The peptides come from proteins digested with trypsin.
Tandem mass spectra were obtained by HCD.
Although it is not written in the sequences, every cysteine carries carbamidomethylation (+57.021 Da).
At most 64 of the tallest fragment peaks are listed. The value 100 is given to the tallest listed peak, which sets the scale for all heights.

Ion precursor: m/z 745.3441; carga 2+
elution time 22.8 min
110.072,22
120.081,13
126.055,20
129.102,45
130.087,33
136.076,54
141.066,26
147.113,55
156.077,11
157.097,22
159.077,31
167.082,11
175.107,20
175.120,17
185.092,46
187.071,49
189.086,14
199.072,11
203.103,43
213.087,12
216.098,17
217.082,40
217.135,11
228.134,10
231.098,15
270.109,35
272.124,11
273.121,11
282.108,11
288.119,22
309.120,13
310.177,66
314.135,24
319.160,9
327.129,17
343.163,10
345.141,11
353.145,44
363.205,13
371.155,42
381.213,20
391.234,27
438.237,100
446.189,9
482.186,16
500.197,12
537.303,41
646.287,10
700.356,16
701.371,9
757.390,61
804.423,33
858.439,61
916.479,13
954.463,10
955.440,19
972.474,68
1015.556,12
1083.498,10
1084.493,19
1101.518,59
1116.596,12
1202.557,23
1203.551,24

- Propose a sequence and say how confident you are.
  ADTTENTGYVGAYK
Est. probability: 0.99

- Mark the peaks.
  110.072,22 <?>
120.081,13 <?>
126.055,20 <?>
129.102,45 <y1-H2O>
130.087,33 <y1-NH3>
136.076,54 <Imm-Y>
141.066,26 <?>
147.113,55 <y1>
156.077,11 <?>
157.097,22 <internal VG>
159.077,31 <a2>
167.082,11 <?>
175.107,20 <internal TT-CO>
175.120,17 <?>
185.092,46 <internal TT-H2O>
187.071,49 <b2>
189.086,14 <internal DT-CO>
199.072,11 <internal DT-H2O>
203.103,43 <internal TT>
213.087,12 <internal TE-H2O>
216.098,17 <internal NT>
217.082,40 <internal DT>
217.135,11 <?>
228.134,10 <internal VGA>
231.098,15 <internal TE>
270.109,35 <b3-H2O>
272.124,11 <?>
273.121,11 <internal NTG>
282.108,11 <?>
288.119,22 <b3>
309.120,13 <?>
310.177,66 <y2>
314.135,24 <?>
319.160,9 <?>
327.129,17 <internal TEN-H2O>
343.163,10 <?>
345.141,11 <internal TEN>
353.145,44 <?>
363.205,13 <y3-H2O>
371.155,42 <b4-H2O>
381.213,20 <y3>
391.234,27 <?>
438.237,100 <y4>
446.189,9 <internal TTEN>
482.186,16 <?>
500.197,12 <b5-H2O>
537.303,41 <y5>
646.287,10 <?>
700.356,16 <y6>
701.371,9 <?>
757.390,61 <y7>
804.423,33 <?>
858.439,61 <y8>
916.479,13 <?>
954.463,10 <y9-H2O>
955.440,19 <y9-NH3>
972.474,68 <y9>
1015.556,12 <?>
1083.498,10 <y10-H2O>
1084.493,19 <y10-NH3>
1101.518,59 <y10>
1116.596,12 <?>
1202.557,23 <y11>
1203.551,24 <y11 iso1>

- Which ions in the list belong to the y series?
  y1, y2, y3, y4, y5, y6, y7, y8, y9, y10 and y11.

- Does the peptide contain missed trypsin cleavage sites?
  No site was missed.

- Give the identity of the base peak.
  m/z 438.237 is assigned as y4, that is, the last 4 residues (GAYK), charge 1+.

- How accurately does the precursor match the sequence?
  By calculation the m/z is 745.3439, which means an error of +0.3 ppm.